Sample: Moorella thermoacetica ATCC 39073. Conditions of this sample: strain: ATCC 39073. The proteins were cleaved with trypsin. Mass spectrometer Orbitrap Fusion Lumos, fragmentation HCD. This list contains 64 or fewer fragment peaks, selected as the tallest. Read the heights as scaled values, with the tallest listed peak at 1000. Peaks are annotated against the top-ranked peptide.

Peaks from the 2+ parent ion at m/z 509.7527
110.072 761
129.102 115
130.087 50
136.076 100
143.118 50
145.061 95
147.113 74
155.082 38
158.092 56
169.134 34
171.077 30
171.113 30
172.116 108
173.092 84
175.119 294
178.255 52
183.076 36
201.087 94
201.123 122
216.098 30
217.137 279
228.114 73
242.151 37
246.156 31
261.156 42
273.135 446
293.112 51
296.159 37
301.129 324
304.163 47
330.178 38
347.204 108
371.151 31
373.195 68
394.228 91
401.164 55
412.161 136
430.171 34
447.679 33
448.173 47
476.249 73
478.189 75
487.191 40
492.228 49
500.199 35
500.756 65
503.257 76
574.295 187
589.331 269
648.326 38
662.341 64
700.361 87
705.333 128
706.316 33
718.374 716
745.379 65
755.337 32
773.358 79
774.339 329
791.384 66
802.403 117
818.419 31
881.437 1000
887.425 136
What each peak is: {"175.119": "y1", "246.156": "y2", "347.204": "y3", "476.249": "y4", "589.331": "y5", "718.374": "y6", "881.437": "y7", "301.129": "b2", "430.171": "b3", "158.092": "y1-NH3", "330.178": "y3-NH3", "700.361": "y6-H2O", "412.161": "b3-H2O", "755.337": "b6-H2O", "273.135": "a2", "155.082": "int. TA-H2O", "173.092": "int. TA", "293.112": "int. YE", "110.072": "imm H", "136.076": "imm Y"}
Call: HYELETAR
Reliability: confident, 99%
Other candidates: nothing close
Modified residues: none
Monoisotopic mass: 1017.4880 Da
Precursor error: +2.8 ppm
Matched intensity: 58%
Bond coverage: 7 of 7
Observed mass: 1017.491 Da
Probably mixed in: EALMAGNANK, 2+, precursor 509.75. Ions: y1 147.113, b2 201.087, y2 261.156, y5 503.257, y6 574.295, y7 705.333, y8 818.419